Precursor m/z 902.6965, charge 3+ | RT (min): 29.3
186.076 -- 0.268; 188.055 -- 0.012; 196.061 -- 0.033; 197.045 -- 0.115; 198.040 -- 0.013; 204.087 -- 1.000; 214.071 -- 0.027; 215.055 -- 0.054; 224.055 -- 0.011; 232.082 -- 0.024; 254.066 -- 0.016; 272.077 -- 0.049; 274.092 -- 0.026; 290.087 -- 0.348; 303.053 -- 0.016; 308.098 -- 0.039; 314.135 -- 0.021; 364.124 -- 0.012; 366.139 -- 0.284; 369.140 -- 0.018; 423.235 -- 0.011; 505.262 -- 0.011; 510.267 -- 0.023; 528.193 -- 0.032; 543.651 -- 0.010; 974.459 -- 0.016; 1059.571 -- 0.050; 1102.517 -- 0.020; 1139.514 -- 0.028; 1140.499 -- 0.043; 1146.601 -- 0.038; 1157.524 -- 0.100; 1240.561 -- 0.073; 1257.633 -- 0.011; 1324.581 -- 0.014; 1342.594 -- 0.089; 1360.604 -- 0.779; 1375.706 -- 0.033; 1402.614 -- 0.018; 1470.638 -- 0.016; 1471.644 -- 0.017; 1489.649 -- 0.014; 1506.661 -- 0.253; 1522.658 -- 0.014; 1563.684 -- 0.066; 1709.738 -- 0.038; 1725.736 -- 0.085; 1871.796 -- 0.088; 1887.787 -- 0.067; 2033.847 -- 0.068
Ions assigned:
oxonium HexNAc-H2O: 186.08
oxonium HexNAc: 204.09
oxonium NeuGc-H2O: 290.09
oxonium NeuGc: 308.10
oxonium HexHexNAc: 366.14
b3-18: 369.14
y3: 423.24
y4: 510.27
oxonium Hex2HexNAc: 528.19
Y0: 1157.52
Y1: 1360.60
Y1+Fuc: 1506.66
Y2: 1563.68
Y2+Fuc: 1709.74
Y3: 1725.74
Y4: 1887.79
Putative peptide: EEQFN[Glycan:HexNAc3Hex3Fuc1NeuGc1]STFR (prob. 90%)
Mods: an N-glycan of composition HexNAc3Hex3Fuc1NeuGc1 on N5
Precursor error: +2.9 ppm
Intensity explained: 76%
Cleavages seen: 2 of 8
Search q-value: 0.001
From protein: Immunoglobulin heavy constant gamma 2 (IGHG2, P01859)
Location: 172-180
Taxon: Homo sapiens
Neutral mass: 2705.068 Da

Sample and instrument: Derived from Homo sapiens. Conditions of this sample: strain: U2OS expressing HA-RelA; material: HA-RelA immunoprecipitate from cell lysate; genotype: stable HA-RelA expression; extract: TiO2 phosphopeptide enrichment; medium: DMEM with 10% fetal bovine serum. The sample was digested using trypsin. Note that the data were acquired on Q Exactive HF with CID fragmentation.